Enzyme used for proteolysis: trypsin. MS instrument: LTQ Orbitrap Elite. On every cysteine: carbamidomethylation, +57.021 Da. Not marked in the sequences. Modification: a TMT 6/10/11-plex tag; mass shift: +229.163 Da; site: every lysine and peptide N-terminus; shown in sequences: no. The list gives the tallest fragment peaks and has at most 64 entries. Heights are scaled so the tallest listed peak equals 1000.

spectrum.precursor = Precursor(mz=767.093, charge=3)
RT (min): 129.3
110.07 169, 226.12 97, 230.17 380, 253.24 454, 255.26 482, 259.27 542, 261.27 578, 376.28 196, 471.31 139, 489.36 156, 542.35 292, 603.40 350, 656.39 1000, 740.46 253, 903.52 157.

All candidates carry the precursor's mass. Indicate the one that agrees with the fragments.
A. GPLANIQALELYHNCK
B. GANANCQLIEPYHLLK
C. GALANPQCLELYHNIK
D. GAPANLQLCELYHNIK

Answer: C, GALANPQCLELYHNIK. b and y ions with a match: 1 for A, 2 for B, 8 for C and 5 for D.

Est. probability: 0.99
Assignments: 376.28 -> y1; 489.36 -> y2; 603.40 -> y3; 740.46 -> y4; 903.52 -> y5; 471.31 -> b3; 542.35 -> b4; 656.39 -> b5; 226.12 -> internal-PQ; 110.07 -> imm(H); 230.17 -> cleaved tag